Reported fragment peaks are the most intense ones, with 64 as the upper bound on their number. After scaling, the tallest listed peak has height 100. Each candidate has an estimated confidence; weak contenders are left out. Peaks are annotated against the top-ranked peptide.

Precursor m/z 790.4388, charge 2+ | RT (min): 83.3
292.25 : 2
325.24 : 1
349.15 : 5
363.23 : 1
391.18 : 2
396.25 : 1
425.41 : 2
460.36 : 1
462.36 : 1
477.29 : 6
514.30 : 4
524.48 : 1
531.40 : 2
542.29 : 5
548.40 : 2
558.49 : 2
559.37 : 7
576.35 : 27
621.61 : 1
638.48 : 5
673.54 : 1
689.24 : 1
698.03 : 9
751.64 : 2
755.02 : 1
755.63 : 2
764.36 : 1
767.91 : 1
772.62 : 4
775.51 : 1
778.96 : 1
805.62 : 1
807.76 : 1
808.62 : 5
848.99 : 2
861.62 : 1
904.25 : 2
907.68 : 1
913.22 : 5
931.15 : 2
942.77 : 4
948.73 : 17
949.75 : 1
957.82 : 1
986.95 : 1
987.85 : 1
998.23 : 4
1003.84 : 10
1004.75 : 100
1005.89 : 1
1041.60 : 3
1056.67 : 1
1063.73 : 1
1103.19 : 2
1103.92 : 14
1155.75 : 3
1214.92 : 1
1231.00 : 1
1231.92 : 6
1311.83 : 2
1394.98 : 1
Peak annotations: 638.48 [y6], 808.62 [y8], 1004.75 [y10], 1103.92 [y11], 1231.92 [y12], 698.03 [y13++], 349.15 [b3], 477.29 [b4], 576.35 [b5], 772.62 [b7], 942.77 [b9], 1155.75 [b11], 559.37 [b5-NH3], 548.40 [a5], 1005.89 [y10 isotope]
Interpretation: NAYQVPVGINVGVNK[Label:13C(6)15N(2)] (confidence 99%)
Molecular formula: C64[13C]6H114N18[15N]2O21 | Calculated mass: 1578.8609 Da | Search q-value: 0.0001 | Source protein: Dihydroorotate dehydrogenase (quinone) (pyrD, A0A0H3KAP8) | Residues whose order the peaks leave open: N1-A2, P6-V7, G8-I9, N10-V11, G12-K15

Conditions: Sample origin: Staphylococcus aureus subsp. aureus str. Newman. Peptides were produced with trypsin as the protease. Peptides were fragmented with CID. Fragment masses are of low resolution, good to about 0.5 m/z.